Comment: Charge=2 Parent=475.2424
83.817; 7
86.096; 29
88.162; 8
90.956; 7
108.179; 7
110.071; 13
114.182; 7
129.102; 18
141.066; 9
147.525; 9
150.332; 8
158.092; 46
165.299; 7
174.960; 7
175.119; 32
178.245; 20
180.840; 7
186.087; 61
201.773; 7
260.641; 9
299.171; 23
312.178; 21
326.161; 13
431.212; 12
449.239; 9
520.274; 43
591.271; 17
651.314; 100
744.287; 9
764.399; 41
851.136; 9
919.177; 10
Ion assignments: 86.096 [immonium L/I] | 110.071 [immonium H] | 158.092 [a2] | 175.119 [y1] | 186.087 [b2] | 260.641 [y4^2] | 299.171 [b3] | 312.178 [y2] | 326.161 [y5^2] | 449.239 [y3] | 520.274 [y4] | 651.314 [y5] | 764.399 [y6]
Peptide call: NAIMAHHR
Confidence: 0.99
Chemical formula: C39H64N16O10S
Precursor error: -1.0 ppm
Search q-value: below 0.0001
Source protein: Small ribosomal subunit protein uS8 (rpsH, A0A0S3UJH9)
Protein positions: 14-21
Organism: Prevotella intermedia
Order taken from the database: N1-A2

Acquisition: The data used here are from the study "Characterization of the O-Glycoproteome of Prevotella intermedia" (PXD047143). Sample organism: Prevotella intermedia ATCC 25611 = DSM 20706. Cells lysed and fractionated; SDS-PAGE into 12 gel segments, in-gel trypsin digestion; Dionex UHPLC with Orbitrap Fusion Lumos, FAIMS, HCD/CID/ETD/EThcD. Recorded for this sample: strain: ATCC 25611. Digested with trypsin. These spectra were measured on Orbitrap Fusion Lumos.